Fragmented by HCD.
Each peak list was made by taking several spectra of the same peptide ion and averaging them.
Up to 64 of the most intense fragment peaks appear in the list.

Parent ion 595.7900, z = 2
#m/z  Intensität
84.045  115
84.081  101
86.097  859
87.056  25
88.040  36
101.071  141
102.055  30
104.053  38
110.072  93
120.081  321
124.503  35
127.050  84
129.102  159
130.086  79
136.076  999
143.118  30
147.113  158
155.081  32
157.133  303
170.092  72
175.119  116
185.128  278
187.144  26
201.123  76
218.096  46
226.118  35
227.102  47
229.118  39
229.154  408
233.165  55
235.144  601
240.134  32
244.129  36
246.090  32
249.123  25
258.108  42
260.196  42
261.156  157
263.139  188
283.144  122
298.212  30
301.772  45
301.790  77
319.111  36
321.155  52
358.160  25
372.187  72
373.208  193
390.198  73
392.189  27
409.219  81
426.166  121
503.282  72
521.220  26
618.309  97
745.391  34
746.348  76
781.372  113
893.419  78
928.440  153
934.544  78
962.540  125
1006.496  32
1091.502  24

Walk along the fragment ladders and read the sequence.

Precursor (2+) at m/z 595.7900: neutral mass 1189.565 Da.

y ladder (C-terminus first), start = water + proton (19.018):
y1 147.113: +128.095 = K
y2 261.156: +114.043 = N
y3 390.198: +129.042 = E
y4 503.282: +113.084 = L/I
y5 618.309: +115.027 = D
y6 781.372: +163.063 = Y
y7 928.440: +147.068 = F
y8 1091.502: +163.062 = Y
From the last y ion to the intact peptide (MH+): 99.07 = V

VYFYDIENK matches; calculated mass 1189.566 Da. Caveat: nothing in these steps tells L from I.

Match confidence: 99%
Ion assignments: 136.076 Imm-Y | 86.097 Imm-L/I | 235.144 a(2) | 120.081 Imm-F | 263.139 b(2) | 129.102 y(1)-H2O | 147.113 y(1) | 261.156 y(2) | 928.440 y(7) | 426.166 internal FYD | 84.045 Imm-E-H2O | 781.372 y(6) | 84.081 Imm-K-NH3 | 618.309 y(5) | 130.086 y(1)-NH3 | 201.123 internal DI-CO | 390.198 y(3) | 503.282 y(4) | 372.187 y(3)-H2O | 229.118 internal DI | 244.129 y(2)-NH3 | 88.040 Imm-D | 102.055 Imm-E | 521.220 internal YDIE | 87.056 Imm-N | 358.160 internal DIE | 1091.502 y(8)